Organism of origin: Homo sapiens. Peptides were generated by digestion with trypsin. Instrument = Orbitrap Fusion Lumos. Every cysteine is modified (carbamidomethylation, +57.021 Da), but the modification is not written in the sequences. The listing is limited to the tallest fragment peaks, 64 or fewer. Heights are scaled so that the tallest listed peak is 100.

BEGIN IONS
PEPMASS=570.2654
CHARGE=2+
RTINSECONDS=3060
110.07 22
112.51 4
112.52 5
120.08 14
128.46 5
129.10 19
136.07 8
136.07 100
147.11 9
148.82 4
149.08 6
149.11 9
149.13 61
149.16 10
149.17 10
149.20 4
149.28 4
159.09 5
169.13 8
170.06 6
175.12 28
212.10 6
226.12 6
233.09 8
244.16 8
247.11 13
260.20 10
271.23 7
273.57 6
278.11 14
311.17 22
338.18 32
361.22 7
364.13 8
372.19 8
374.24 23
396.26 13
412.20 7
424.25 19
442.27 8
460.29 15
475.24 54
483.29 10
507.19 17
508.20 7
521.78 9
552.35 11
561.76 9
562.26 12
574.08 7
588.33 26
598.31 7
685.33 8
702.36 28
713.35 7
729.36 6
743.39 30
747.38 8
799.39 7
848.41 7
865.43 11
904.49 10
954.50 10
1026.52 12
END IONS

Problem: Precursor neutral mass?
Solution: A neutral mass of 1138.516 Da follows from (m/z − 1.00728) × 2.

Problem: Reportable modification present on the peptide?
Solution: Yes, specifically cyclisation to pyroglutamate on the N-terminus.

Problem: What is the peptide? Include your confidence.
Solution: (pyro)-QYYNLHYR, near certain

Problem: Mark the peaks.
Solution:
imm H	110.07
imm Y	136.07
y1	175.12
a2	247.11
y2	338.18
y3	475.24
p-NH3²⁺	561.76
p-NH3²⁺ 13C	562.26
y4	588.33
y5	702.36
y6-NH3	848.41
y6	865.43

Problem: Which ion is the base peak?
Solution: m/z 136.07 is identified as imm Y, representing the immonium ion of tyrosine.

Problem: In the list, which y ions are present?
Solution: y1, y2, y3, y4, y5 and y6.